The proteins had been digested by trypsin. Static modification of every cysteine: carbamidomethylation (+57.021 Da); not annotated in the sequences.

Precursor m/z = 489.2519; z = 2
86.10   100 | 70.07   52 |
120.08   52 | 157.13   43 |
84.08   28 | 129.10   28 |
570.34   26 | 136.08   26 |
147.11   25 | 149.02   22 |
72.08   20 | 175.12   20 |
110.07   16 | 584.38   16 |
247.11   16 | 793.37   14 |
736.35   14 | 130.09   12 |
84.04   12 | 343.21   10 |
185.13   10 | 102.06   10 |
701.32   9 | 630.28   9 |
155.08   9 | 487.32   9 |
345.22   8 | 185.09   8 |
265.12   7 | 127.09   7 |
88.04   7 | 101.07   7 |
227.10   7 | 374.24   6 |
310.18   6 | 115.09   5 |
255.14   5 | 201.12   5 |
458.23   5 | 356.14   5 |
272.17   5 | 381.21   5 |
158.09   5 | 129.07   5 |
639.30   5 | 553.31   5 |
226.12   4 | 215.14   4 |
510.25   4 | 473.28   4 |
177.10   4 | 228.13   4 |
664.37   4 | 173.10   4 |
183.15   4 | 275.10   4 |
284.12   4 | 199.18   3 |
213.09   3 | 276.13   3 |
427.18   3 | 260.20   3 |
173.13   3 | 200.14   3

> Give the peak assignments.
70.07: immonium P, 84.04: immonium E-H2O, 84.08: immonium K-NH3, 86.10: immonium L/I, 102.06: immonium E, 129.10: y1-H2O, 130.09: y1-NH3, 136.08: immonium Y, 147.11: y1, 157.13: a2, 185.13: b2, 284.12: int. GPE, 310.18: y2, 356.14: int. PEE, 381.21: y3, 427.18: int. PEEA, 510.25: y4, 639.30: y5, 736.35: y6, 793.37: y7

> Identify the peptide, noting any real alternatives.
ALGPEEAYK (prob. 99%)